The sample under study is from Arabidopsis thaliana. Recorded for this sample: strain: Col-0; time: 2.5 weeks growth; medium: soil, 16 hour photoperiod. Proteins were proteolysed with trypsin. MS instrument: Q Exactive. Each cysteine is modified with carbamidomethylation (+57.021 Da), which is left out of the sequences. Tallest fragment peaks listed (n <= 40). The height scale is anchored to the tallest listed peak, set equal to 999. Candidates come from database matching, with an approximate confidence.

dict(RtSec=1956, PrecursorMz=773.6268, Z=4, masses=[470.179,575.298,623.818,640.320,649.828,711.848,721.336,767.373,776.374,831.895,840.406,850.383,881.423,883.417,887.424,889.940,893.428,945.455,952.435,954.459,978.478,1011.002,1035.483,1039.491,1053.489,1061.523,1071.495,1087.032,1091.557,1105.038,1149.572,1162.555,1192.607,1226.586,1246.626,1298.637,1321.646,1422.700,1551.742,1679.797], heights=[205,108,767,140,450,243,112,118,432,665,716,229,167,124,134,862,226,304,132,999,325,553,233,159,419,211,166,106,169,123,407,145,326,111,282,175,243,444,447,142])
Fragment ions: y6 at 721.336 | y7 at 850.383 | y8 at 978.478 | y9 at 1091.557 | y10 at 1192.607 | y11 at 1321.646 | y12 at 1422.700 | y12²⁺ at 711.848 | y13 at 1551.742 | y13²⁺ at 776.374 | y14 at 1679.797 | y14²⁺ at 840.406 | y15²⁺ at 889.940 | y16²⁺ at 954.459 | y17²⁺ at 1011.002 | y18²⁺ at 1061.523 | y19²⁺ at 1105.038 | y20²⁺ at 1162.555 | y21²⁺ at 1226.586 | y23³⁺ at 893.428 | b8 at 883.417 | b10 at 1071.495 | y13-H2O²⁺ at 767.373 | y14-NH3²⁺ at 831.895 | y15-NH3²⁺ at 881.423 | y16-H2O²⁺ at 945.455 | b9-H2O at 952.435 | b10-H2O at 1053.489
Interpretation: VVTNPEQDSTLEVQETETLKEEQSTEK 99%
Chemical formula: C128H211N33O55
Calculated mass: 3090.4728 Da
Matched intensity: 74%
Bonds covered: 17 of 26
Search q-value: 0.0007
Protein match: NAD(P)H-quinone oxidoreductase subunit M, chloroplastic (ndhM, Q2V2S7)
Protein positions: 34-60
Neutral mass: 3090.478 Da
Residues the ladder does not order: V1-N4, P5-E6, E22-K27